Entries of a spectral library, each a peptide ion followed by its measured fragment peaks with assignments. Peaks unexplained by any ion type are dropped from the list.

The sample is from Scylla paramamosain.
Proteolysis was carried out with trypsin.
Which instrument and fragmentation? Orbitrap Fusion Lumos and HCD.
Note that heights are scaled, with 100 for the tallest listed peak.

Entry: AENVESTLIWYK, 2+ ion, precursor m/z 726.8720
mz 102.055 intensity 27 <E immonium>, mz 129.102 intensity 31 <y1-H2O>, mz 130.086 intensity 19 <y1-NH3>, mz 136.076 intensity 32 <Y immonium>, mz 147.113 intensity 34 <y1>,
mz 159.092 intensity 39 <W immonium>, mz 173.092 intensity 84 <a2>, mz 186.124 intensity 70 <int. NV-CO>, mz 201.087 intensity 100 <b2>, mz 201.123 intensity 8 <int. VE-CO>,
mz 214.119 intensity 23 <int. NV>, mz 215.139 intensity 14 <int. TL>, mz 226.082 intensity 19 <int. EN-H2O>, mz 229.118 intensity 11 <int. VE>, mz 244.093 intensity 19 <int. EN>,
mz 284.161 intensity 36 <int. STL-H2O>, mz 292.166 intensity 8 <y2-H2O>, mz 300.119 intensity 29 <int. EST-H2O>, mz 300.171 intensity 18 <int. IW>, mz 302.171 intensity 18 <int. STL>,
mz 310.176 intensity 69 <y2>, mz 315.130 intensity 63 <b3>, mz 318.130 intensity 20 <int. EST>, mz 322.155 intensity 37 <int. WY-CO>, mz 325.151 intensity 10 <int. ENV-H2O>,
mz 343.161 intensity 13 <int. ENV>, mz 350.150 intensity 13 <int. WY>, mz 415.255 intensity 13 <int. STLI>, mz 431.214 intensity 25 <int. ESTL>, mz 479.229 intensity 7 <y3-NH3>,
mz 496.255 intensity 82 <y3>, mz 609.339 intensity 22 <y4>, mz 722.422 intensity 9 <y5>, mz 823.471 intensity 7 <y6>, mz 910.503 intensity 20 <y7>,
mz 1039.546 intensity 18 <y8>
Estimated probability: 0.99

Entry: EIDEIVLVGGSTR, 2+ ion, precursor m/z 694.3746
mz 102.055 intensity 14 <a1>, mz 158.092 intensity 11 <y1-NH3>, mz 175.119 intensity 46 <y1>, mz 185.165 intensity 11 <int. IV-CO>, mz 201.123 intensity 14 <int. ID-CO>,
mz 213.160 intensity 14 <int. IV>, mz 215.139 intensity 59 <a2>, mz 217.082 intensity 9 <int. DE-CO>, mz 225.123 intensity 19 <b2-H2O>, mz 229.118 intensity 13 <int. ID>,
mz 243.134 intensity 18 <b2>, mz 245.077 intensity 57 <int. DE>, mz 259.140 intensity 10 <y2-NH3>, mz 340.150 intensity 38 <b3-H2O>, mz 342.202 intensity 5 <int. EIV>,
mz 358.161 intensity 37 <b3>, mz 420.220 intensity 11 <y4>, mz 457.229 intensity 11 <int. DEIV>, mz 460.215 intensity 13 <y5-NH3>, mz 469.193 intensity 14 <b4-H2O>,
mz 477.242 intensity 55 <y5>, mz 487.203 intensity 17 <b4>, mz 559.284 intensity 6 <y6-NH3>, mz 576.310 intensity 45 <y6>, mz 689.394 intensity 72 <y7>,
mz 788.462 intensity 100 <y8>, mz 901.546 intensity 35 <y9>, mz 1030.589 intensity 19 <y10>, mz 1145.616 intensity 40 <y11>
Estimated probability: 0.99